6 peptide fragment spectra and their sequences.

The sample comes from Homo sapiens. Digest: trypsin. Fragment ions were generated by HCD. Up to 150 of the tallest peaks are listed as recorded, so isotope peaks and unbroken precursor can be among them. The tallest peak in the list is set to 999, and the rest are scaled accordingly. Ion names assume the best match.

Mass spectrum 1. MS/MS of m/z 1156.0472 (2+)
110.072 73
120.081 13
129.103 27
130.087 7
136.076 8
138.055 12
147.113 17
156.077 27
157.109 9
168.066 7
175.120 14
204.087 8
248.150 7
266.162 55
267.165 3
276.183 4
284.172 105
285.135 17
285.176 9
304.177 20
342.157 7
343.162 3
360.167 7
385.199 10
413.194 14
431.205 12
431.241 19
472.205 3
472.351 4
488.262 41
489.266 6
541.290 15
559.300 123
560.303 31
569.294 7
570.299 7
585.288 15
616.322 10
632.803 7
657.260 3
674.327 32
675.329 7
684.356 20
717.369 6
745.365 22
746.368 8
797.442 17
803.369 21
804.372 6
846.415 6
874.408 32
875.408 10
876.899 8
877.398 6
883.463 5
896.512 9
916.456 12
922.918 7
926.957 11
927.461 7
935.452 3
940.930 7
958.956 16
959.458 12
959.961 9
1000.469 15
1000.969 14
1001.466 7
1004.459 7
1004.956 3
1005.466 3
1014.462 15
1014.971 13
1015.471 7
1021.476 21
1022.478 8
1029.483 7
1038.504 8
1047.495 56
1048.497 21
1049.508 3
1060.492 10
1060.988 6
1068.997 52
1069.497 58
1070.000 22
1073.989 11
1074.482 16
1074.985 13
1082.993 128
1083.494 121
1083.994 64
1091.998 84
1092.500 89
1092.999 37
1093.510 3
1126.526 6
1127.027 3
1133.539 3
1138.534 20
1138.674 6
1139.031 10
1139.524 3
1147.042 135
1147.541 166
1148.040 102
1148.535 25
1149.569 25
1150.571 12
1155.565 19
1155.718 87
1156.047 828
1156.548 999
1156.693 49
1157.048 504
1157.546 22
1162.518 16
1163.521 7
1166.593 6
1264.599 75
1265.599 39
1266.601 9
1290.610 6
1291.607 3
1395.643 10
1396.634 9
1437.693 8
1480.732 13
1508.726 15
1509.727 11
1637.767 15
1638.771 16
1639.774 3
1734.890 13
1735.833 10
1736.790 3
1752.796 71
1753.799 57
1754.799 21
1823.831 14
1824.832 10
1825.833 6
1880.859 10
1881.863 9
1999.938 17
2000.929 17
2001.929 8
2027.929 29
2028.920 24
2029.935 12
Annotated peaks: 110.072 imm. H, 120.081 imm. F, 129.103 y1-H2O, 130.087 y1-NH3, 147.113 y1, 266.162 y2-H2O, 267.165 y2-H2O iso1, 276.183 a2, 284.172 y2, 285.135 int FH, 285.176 y2 iso1, 304.177 b2, 342.157 int GFH, 343.162 int GFH iso1, 413.194 int AGFH, 431.241 y3, 488.262 b4, 489.266 b4 iso1, 559.300 y5, 560.303 y5 iso1, 616.322 b5, 632.803 b10++, 674.327 y6, 675.329 y6 iso1, 717.369 a6, 745.365 b6, 746.368 b6 iso1, 803.369 y7, 804.372 y7 iso1, 846.415 a7, 874.408 b7, 875.408 b7 iso1, 876.899 b14++, 877.398 b14++ iso1, 916.456 y8, 940.930 b16++, 1004.459 y17++, 1004.956 y17++ iso1, 1005.466 y17++ iso2, 1014.462 b17++, 1014.971 b17++ iso1, 1015.471 b17++ iso2, 1021.476 b8, 1022.478 b8 iso1, 1029.483 y9-H2O, 1047.495 y9, 1048.497 y9 iso1, 1049.508 y9 iso2, 1068.997 y18-H2O++, 1069.497 y18-H2O++ iso1, 1070.000 y18-H2O++ iso2, 1073.989 b18-H2O++, 1074.482 b18-H2O++ iso1, 1074.985 b18-H2O++ iso2, 1082.993 b18++, 1083.494 b18++ iso1, 1083.994 b18++ iso2, 1147.042 precursor-H2O++, 1147.541 precursor-H2O++ iso1, 1148.040 precursor-H2O++ iso2, 1148.535 precursor-H2O++ iso3, 1149.569 b9, 1150.571 b9 iso1, 1156.047 precursor++, 1156.548 precursor++ iso1, 1157.048 precursor++ iso2, 1157.546 precursor++ iso3, 1162.518 y10, 1163.521 y10 iso1, 1264.599 b10, 1265.599 b10 iso1, 1266.601 b10 iso2, 1290.610 y11, 1291.607 y11 iso1, 1395.643 b11, 1396.634 b11 iso1, 1437.693 y12, 1480.732 a12, 1508.726 b12, 1509.727 b12 iso1, 1637.767 b13, 1638.771 b13 iso1, 1639.774 b13 iso2, 1752.796 b14, 1753.799 b14 iso1, 1754.799 b14 iso2, 1823.831 b15, 1824.832 b15 iso1, 1825.833 b15 iso2, 1880.859 b16, 1881.863 b16 iso1, 1999.938 a17, 2000.929 a17 iso1, 2001.929 a17 iso2, 2027.929 b17, 2028.920 b17 iso1, 2029.935 b17 iso2
Matches:
  RFPSQEEFKDMIEDAGFHK [99%]
Elemental formula: C103H151N27O32S | Intensity explained: 86%

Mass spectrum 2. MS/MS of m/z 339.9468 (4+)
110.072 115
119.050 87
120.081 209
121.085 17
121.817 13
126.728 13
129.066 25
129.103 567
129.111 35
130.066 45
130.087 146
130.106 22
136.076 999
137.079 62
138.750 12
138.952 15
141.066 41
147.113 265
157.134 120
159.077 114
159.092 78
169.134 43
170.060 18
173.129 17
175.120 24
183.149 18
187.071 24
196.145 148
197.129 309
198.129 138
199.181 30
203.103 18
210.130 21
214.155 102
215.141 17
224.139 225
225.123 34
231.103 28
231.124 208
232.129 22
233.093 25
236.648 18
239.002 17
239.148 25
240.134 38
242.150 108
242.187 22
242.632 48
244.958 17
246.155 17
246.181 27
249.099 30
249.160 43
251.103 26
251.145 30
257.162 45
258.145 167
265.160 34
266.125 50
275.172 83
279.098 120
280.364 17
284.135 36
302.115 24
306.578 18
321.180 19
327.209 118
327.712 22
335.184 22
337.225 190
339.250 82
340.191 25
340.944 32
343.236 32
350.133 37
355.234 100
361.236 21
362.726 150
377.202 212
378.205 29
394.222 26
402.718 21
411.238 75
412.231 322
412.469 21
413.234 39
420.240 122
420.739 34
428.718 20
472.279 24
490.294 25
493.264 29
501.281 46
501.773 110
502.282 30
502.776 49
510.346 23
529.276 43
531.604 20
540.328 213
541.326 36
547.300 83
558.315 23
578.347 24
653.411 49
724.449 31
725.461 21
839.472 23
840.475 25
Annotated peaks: 110.072 imm. H, 129.103 y1-H2O, 130.087 y1-NH3, 136.076 imm. Y, 137.079 imm. Y iso1, 147.113 y1, 159.077 int DA-CO, 187.071 int DA, 214.155 a2, 224.139 b2-H2O, 225.123 b2-NH3, 242.150 b2, 242.187 int IK, 251.103 int YD-CO, 257.162 y2-H2O, 258.145 y2-NH3, 266.125 int HQ, 275.172 y2, 279.098 int YD, 327.209 y5++, 327.712 y5++ iso1, 337.225 b3-H2O, 350.133 int YDA, 355.234 b3, 362.726 y6++, 394.222 y3-H2O, 411.238 y7-H2O++, 412.231 y3, 413.234 y3 iso1, 420.240 y7++, 420.739 y7++ iso1, 493.264 y8-NH3++, 501.773 y8++, 540.328 y4, 558.315 y9++, 653.411 y5, 724.449 y6, 839.472 y7
Matches:
  QLLYDAIKHQK [99%]
Elemental formula: C62H101N17O17 | Intensity explained: 61%

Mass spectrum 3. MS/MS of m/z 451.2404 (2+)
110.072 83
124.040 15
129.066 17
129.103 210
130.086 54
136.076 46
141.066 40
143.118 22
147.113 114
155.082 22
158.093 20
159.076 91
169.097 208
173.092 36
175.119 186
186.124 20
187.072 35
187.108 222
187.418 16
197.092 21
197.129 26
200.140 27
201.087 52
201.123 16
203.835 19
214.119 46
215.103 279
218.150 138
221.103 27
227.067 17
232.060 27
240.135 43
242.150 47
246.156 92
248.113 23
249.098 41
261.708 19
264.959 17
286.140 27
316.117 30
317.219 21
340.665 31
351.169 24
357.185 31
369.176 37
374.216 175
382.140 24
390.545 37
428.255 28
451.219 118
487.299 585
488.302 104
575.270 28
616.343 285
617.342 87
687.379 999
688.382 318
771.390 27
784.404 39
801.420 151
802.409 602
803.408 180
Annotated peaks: 158.093 y1-NH3, 159.076 int N[Deamidated]A-CO, 173.092 int AE-CO, 175.119 y1, 187.072 int N[Deamidated]A, 187.108 a2, 197.092 b2-H2O, 201.087 int AE, 215.103 b2, 242.150 int LQ, 246.156 y2, 286.140 b3, 316.117 int N[Deamidated]AE, 357.185 y3-NH3, 374.216 y3, 487.299 y4, 488.302 y4 iso1, 616.343 y5, 617.342 y5 iso1, 687.379 y6, 688.382 y6 iso1, 802.409 y7, 803.408 y7 iso1
Matches:
  VN[Deamidated]AELQAR [99%]
Elemental formula: C37H64N12O14 | Intensity explained: 70%

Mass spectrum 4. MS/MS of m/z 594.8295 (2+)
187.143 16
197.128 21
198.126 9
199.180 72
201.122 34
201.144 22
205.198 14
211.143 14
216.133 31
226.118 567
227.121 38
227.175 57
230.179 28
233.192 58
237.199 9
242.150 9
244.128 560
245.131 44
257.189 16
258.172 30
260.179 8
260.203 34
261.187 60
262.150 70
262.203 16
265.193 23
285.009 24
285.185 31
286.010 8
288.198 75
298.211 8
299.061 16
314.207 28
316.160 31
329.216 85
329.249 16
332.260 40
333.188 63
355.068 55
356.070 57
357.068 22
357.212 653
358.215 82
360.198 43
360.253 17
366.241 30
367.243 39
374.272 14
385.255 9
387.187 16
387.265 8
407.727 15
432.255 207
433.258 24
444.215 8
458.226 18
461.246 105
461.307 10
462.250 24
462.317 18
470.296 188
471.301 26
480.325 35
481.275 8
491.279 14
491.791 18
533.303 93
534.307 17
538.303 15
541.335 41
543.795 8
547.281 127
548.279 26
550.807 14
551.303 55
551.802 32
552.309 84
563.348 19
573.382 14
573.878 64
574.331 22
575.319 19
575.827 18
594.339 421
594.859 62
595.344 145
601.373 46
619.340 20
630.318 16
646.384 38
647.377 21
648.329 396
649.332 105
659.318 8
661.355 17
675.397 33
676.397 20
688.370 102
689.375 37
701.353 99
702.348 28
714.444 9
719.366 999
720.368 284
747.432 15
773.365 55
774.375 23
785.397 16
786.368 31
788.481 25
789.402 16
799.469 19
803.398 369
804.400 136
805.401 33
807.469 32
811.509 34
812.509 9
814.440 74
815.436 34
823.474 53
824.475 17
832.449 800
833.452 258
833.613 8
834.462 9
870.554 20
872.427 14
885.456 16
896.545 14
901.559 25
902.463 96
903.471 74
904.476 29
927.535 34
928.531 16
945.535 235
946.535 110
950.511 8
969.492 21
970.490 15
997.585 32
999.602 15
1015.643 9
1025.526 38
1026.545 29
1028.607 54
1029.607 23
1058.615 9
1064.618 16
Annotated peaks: 199.180 int IL-CO, 216.133 a2, 226.118 b2-H2O, 227.121 b2-H2O iso1, 227.175 int IL, 244.128 b2, 245.131 b2 iso1, 262.150 y2, 298.211 int LLA, 316.160 y3-NH3, 329.216 a3, 333.188 y3, 357.212 b3, 358.215 b3 iso1, 387.187 int ATDV, 407.727 y8-H2O++, 432.255 y4, 433.258 y4 iso1, 470.296 b4, 471.301 b4 iso1, 541.335 b5, 547.281 y5, 630.318 y6-H2O, 648.329 y6, 649.332 y6 iso1, 701.353 y7-H2O, 719.366 y7, 720.368 y7 iso1, 814.440 y8-H2O, 815.436 y8-H2O iso1, 832.449 y8, 833.452 y8 iso1, 834.462 y8 iso2, 945.535 y9, 946.535 y9 iso1, 1058.615 y10
Matches:
  [Carbamyl]-SILLATDVASR [99%]
Elemental formula: C50H89N15O18 | Intensity explained: 60%

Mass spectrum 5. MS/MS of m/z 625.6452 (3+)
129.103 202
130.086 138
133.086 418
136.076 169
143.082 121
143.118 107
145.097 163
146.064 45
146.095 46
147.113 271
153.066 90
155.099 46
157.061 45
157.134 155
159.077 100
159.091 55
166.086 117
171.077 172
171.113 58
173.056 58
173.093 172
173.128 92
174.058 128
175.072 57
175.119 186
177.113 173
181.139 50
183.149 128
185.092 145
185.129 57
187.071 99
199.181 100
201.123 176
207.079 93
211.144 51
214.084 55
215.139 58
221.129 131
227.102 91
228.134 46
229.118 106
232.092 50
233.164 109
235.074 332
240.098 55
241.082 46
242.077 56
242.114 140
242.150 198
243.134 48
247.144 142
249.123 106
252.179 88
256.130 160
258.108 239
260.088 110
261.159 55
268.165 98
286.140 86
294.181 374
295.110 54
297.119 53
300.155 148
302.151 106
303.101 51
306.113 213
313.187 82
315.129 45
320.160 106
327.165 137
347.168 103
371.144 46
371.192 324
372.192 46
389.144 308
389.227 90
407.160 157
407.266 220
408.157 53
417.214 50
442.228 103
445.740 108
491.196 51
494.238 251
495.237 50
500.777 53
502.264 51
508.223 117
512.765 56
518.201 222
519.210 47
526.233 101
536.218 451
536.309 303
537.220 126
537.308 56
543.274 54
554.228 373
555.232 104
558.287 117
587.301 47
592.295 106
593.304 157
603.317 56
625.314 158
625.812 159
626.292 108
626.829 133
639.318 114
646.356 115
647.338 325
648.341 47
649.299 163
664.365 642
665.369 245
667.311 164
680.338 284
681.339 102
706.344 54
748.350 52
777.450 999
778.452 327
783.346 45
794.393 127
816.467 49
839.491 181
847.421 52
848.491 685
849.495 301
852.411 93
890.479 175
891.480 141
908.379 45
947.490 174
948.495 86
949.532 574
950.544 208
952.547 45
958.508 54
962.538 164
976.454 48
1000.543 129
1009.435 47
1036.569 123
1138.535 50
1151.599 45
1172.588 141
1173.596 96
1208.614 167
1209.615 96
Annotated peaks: 129.103 y1-H2O, 130.086 y1-NH3, 143.118 int IG-CO, 145.097 int TA-CO, 147.113 y1, 157.061 int SS-H2O, 157.134 int AI-CO, 171.113 int IG, 173.056 int GN[Deamidated], 173.093 int TA, 175.072 int SS, 185.129 int AI, 215.139 int EL-CO, 221.129 int TF-CO, 233.164 int FI-CO, 240.098 int QE-H2O, 242.077 int GN[Deamidated]S-H2O, 242.150 int IQ, 243.134 int EL, 249.123 int TF, 258.108 int QE, 260.088 int GN[Deamidated]S, 261.159 int FI, 286.140 int IGN[Deamidated], 294.181 y2, 306.113 b3, 313.187 int AIQ, 371.192 int IQE, 372.192 int IQE iso1, 389.227 y6++, 407.160 b4, 407.266 y3, 442.228 int AIQE, 526.233 a5, 536.218 b5-H2O, 536.309 y4, 537.220 b5-H2O iso1, 537.308 y4 iso1, 554.228 b5, 555.232 b5 iso1, 639.318 a6, 646.356 y5-H2O, 647.338 y5-NH3, 648.341 y5-NH3 iso1, 649.299 b6-H2O, 664.365 y5, 665.369 y5 iso1, 667.311 b6, 777.450 y6, 778.452 y6 iso1, 848.491 y7, 849.495 y7 iso1, 908.379 b9-H2O, 949.532 y8, 1009.435 b10-H2O, 1036.569 y9, 1151.599 y10, 1208.614 y11, 1209.615 y11 iso1
Matches:
  MSSTFIGN[Deamidated]STAIQELFK [99%]
Elemental formula: C83H131N19O28S | Intensity explained: 52%

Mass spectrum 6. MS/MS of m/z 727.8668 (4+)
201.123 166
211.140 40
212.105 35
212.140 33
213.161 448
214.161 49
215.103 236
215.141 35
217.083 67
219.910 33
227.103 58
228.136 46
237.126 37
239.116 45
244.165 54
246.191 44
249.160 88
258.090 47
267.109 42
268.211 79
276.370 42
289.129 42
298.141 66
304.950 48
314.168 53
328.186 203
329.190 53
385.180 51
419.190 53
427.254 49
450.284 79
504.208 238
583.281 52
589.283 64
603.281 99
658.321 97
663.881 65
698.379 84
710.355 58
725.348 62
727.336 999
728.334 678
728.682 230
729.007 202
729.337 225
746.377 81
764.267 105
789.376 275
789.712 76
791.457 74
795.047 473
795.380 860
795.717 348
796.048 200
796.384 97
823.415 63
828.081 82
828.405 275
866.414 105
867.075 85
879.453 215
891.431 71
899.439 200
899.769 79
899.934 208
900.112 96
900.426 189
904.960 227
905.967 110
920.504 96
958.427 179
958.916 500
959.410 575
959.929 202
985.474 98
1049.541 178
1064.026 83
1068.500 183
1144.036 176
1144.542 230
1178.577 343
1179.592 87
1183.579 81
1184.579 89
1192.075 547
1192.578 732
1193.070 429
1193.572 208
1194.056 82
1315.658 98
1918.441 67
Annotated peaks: 213.161 b2, 328.186 int LVD, 329.190 int LVD iso1, 427.254 b4, 450.284 y3, 658.321 y10++, 791.457 y6, 795.047 y19+++, 795.380 y19+++ iso1, 795.717 y19+++ iso2, 796.048 y19+++ iso3, 828.081 y20+++, 866.414 y21+++, 899.439 y22+++, 899.769 y22+++ iso1, 900.112 y22+++ iso2, 904.960 y14++, 920.504 y7, 1049.541 y8, 1178.577 y9, 1183.579 y19-NH3++, 1192.075 y19++, 1192.578 y19++ iso1, 1193.070 y19++ iso2, 1193.572 y19++ iso3, 1315.658 y10
Matches:
  VLVDVPC[Carbamidomethyl]TTDRHSLHEEENNIFKR [90%]
Elemental formula: C124H198N38O41S | Intensity explained: 41%